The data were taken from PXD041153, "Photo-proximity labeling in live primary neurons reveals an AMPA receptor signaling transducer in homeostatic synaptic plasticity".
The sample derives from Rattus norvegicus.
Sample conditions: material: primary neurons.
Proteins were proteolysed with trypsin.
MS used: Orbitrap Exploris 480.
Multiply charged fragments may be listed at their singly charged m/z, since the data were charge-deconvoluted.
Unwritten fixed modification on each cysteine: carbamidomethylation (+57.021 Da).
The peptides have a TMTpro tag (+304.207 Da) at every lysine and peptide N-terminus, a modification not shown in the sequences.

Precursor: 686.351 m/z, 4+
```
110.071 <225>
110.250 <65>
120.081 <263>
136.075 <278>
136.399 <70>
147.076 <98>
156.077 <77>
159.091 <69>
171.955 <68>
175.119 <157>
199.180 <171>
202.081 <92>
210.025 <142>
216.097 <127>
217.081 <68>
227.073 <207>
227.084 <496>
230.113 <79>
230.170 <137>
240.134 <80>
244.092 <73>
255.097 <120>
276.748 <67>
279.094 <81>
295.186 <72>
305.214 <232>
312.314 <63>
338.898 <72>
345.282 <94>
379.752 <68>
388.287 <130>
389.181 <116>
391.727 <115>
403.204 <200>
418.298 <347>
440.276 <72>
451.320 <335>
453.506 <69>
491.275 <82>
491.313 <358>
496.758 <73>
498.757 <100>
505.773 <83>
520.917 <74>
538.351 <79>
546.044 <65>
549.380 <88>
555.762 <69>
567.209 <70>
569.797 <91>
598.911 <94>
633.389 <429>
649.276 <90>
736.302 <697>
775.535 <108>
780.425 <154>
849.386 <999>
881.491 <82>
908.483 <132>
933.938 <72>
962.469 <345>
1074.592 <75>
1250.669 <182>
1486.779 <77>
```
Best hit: LSQM[+15.9949]QTQISETNVILSMDNNR
P(correct): 0.99
Calculated monoisotopic mass: 2741.3649 Da
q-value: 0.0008
From protein: Keratin, type II cytoskeletal 1 (KRT1, P04264)
Location: 323-343
Protein's organism: Homo sapiens
Precursor neutral mass: 2741.375 Da
Peptide ends: one end was not made by the enzyme
Fragment annotation:
- 849.386: y7
- 736.302: y6
- 633.389: b3
- 418.298: b1
- 962.469: y8
- 305.214: cleaved tag
- 403.204: y3
- 1250.669: b8
- 175.119: y1
- 780.425: b4
- 908.483: b5
- 649.276: y5